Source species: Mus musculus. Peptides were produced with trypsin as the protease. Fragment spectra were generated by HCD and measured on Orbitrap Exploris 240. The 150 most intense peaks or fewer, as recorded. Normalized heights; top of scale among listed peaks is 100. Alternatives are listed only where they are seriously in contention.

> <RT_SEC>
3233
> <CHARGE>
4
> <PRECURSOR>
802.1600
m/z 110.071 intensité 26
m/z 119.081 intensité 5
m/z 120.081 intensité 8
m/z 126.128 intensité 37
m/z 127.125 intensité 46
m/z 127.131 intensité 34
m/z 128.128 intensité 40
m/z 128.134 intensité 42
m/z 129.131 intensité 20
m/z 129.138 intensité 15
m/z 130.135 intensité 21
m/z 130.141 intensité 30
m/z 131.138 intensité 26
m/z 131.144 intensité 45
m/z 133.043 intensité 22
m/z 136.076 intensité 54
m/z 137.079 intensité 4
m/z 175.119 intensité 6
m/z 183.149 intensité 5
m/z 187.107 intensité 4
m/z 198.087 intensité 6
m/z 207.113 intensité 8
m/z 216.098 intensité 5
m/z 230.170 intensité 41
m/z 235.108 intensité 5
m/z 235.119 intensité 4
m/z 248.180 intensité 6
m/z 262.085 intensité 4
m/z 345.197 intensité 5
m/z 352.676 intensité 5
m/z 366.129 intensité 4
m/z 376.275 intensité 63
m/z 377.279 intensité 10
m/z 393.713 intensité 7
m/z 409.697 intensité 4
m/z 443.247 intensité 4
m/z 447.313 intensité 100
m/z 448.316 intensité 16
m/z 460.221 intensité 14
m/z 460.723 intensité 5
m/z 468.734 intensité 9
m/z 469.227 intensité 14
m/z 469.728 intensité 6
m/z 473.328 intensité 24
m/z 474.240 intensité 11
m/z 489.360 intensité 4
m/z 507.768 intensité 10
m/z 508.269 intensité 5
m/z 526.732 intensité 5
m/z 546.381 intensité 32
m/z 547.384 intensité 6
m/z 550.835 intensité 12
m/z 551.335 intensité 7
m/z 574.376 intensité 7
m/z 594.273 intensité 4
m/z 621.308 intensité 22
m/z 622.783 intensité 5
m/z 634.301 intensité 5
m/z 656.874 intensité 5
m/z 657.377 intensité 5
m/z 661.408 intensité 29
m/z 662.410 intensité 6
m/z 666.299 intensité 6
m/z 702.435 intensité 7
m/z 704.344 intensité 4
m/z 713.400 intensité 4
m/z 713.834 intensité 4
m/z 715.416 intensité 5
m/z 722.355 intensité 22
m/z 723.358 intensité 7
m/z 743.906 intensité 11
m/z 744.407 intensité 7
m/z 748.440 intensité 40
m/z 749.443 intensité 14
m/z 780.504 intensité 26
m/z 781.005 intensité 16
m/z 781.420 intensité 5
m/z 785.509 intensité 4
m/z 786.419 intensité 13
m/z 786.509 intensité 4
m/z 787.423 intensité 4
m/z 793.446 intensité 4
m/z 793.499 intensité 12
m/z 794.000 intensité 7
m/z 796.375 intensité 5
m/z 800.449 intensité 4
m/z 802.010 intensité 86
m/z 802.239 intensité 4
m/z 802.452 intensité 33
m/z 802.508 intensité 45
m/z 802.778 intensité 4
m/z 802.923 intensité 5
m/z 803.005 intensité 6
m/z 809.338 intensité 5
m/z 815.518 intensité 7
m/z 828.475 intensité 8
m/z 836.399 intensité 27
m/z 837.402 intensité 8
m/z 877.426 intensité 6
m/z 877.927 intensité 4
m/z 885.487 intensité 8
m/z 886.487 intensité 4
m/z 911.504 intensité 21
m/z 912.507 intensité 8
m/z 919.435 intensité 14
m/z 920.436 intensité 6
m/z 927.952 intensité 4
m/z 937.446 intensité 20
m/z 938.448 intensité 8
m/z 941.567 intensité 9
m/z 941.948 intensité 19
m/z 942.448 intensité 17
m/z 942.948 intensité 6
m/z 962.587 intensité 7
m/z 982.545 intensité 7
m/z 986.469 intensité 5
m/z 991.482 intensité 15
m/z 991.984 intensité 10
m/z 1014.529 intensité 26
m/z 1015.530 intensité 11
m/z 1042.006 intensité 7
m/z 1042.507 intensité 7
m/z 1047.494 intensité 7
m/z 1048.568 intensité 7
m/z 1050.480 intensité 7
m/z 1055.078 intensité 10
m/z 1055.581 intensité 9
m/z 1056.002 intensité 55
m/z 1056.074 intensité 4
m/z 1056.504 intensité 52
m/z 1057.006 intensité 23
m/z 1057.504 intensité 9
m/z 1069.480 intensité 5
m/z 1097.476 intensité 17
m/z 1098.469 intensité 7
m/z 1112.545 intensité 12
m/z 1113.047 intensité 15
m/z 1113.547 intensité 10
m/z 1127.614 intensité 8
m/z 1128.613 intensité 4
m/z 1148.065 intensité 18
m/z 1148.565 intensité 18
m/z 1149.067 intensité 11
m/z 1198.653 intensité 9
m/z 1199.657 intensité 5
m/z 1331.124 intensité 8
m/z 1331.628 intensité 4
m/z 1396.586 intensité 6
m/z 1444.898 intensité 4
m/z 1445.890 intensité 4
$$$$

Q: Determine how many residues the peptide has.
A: It contains 22 residues.

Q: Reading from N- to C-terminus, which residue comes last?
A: That is lysine (K).

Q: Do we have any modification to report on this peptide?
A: Yes: a TMT 6/10/11-plex tag on the N-terminus, carbamidomethylation on C7, a TMT 6/10/11-plex tag on K11 and a TMT 6/10/11-plex tag on K22.

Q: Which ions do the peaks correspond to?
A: 120.081 (imm(F)) | 126.128 (reporter) | 127.125 (reporter) | 127.131 (reporter) | 128.128 (reporter) | 128.134 (reporter) | 129.131 (reporter) | 129.138 (reporter) | 130.135 (reporter) | 130.141 (reporter) | 131.138 (reporter) | 131.144 (reporter) | 133.043 (imm(C(cam))) | 136.076 (imm(Y)) | 137.079 (imm(Y) M+1) | 198.087 (int. TN-H2O) | 207.113 (int. AY-CO) | 216.098 (int. TN) | 230.170 (tag ion) | 235.108 (int. AY) | 262.085 (int. TC[Carbamidomethyl]) | 345.197 (b1) | 366.129 (int. YSD) | 376.275 (y1) | 377.279 (y1 M+1) | 447.313 (y2) | 448.316 (y2 M+1) | 474.240 (b2) | 546.381 (y3) | 547.384 (y3 M+1) | 621.308 (b3) | 657.377 (int. PSDK[TMT6plex]) | 661.408 (y4) | 662.410 (y4 M+1) | 704.344 (b4-H2O) | 715.416 (int. K[TMT6plex]EVE) | 722.355 (b4) | 723.358 (b4 M+1) | 748.440 (y5) | 749.443 (y5 M+1) | 786.419 (int. PSDK[TMT6plex]E) | 787.423 (int. PSDK[TMT6plex]E M+1) | 836.399 (b5) | 837.402 (b5 M+1) | 877.426 (b11^2) | 877.927 (b11^2 M+1) | 885.487 (int. PSDK[TMT6plex]EV) | 886.487 (int. PSDK[TMT6plex]EV M+1) | 911.504 (y6) | 912.507 (y6 M+1) | 919.435 (b6-H2O) | 920.436 (b6-H2O M+1) | 937.446 (b6) | 938.448 (b6 M+1) | 941.948 (b12^2) | 942.448 (b12^2 M+1) | 942.948 (b12^2 M+2) | 982.545 (y7) | 991.482 (b13^2) | 991.984 (b13^2 M+1) | 1047.494 (b14-NH3^2) | 1055.078 (y15^2) | 1055.581 (y15^2 M+1) | 1056.002 (b14^2) | 1056.074 (y15^2 M+2) | 1056.504 (b14^2 M+1) | 1057.006 (b14^2 M+2) | 1057.504 (b14^2 M+3) | 1069.480 (a7) | 1097.476 (b7) | 1112.545 (b15^2) | 1113.047 (b15^2 M+1) | 1113.547 (b15^2 M+2) | 1148.065 (b16^2) | 1148.565 (b16^2 M+1) | 1149.067 (b16^2 M+2) | 1396.586 (b10)

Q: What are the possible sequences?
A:
- [TMT6plex]-DEFTNTC[Carbamidomethyl]PSDK[TMT6plex]EVEIAYSDVAK[TMT6plex] [99%]

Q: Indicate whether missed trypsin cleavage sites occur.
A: Yes, 1; the enzyme did not cut after K11.

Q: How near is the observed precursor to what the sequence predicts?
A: Theoretical m/z 802.1599; mass error +0.1 ppm.